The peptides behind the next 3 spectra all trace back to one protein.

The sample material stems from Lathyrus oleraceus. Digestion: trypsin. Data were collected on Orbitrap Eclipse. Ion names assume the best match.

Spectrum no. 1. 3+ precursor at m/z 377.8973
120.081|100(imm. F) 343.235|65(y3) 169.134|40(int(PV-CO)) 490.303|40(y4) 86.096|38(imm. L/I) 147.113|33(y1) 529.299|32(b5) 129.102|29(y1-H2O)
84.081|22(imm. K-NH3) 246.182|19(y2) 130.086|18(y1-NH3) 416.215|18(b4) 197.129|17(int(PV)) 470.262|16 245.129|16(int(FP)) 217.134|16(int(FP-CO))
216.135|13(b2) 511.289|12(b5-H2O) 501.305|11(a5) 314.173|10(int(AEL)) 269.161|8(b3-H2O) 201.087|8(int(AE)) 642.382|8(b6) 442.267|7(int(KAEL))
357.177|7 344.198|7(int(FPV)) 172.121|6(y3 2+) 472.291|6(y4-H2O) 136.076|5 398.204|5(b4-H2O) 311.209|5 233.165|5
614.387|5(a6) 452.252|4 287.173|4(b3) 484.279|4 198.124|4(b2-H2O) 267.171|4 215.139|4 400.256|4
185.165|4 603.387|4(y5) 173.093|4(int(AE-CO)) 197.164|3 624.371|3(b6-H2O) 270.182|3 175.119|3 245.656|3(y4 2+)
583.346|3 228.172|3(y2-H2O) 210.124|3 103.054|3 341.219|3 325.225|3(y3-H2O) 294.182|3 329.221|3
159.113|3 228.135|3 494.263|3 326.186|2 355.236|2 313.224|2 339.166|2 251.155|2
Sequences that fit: {"SKAELIFPVK": "99%"}

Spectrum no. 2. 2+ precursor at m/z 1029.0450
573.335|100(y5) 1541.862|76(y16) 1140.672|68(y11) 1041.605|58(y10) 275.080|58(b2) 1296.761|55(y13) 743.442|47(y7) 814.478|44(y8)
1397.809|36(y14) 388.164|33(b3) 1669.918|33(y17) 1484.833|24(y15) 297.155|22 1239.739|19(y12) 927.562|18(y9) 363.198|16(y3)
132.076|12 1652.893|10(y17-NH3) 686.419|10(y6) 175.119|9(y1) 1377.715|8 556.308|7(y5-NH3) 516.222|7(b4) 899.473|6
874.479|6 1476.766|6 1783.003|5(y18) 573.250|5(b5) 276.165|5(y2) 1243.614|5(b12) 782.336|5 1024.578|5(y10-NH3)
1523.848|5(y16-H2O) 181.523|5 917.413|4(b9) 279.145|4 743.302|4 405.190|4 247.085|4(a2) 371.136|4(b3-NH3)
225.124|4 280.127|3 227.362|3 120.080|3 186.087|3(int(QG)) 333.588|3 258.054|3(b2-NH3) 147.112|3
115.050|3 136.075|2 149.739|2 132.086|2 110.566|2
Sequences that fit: {"NC(+57.02)IQGSTGVVNLAGLPISTR": "99%"}

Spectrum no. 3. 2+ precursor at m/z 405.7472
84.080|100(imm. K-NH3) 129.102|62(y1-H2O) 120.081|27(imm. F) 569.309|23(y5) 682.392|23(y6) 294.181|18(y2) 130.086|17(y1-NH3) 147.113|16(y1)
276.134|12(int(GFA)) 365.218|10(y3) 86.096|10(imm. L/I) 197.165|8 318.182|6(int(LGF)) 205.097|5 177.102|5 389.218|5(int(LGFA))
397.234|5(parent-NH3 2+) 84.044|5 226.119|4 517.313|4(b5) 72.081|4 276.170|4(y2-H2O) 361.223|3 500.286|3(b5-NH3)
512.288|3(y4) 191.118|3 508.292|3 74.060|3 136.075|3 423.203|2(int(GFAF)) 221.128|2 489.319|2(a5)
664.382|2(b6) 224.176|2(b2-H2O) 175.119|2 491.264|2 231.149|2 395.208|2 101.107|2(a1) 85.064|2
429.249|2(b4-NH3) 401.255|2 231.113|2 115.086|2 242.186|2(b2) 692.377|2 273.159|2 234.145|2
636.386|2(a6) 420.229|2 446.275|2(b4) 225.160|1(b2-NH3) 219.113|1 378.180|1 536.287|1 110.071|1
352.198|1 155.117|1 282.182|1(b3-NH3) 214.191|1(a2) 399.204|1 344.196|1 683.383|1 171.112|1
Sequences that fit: {"KLGFAFK": "99%"}

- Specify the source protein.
  Epimerase protein SDR39U1 chloroplastic (KIW84_074170, A0A9D4ZWI0, Pisum sativum).

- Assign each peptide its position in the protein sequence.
  SKAELIFPVK (82-91), NCIQGSTGVVNLAGLPISTR (106-125), KLGFAFK (330-336).

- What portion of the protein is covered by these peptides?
  Residue count: 37 covered of 349 total (11%).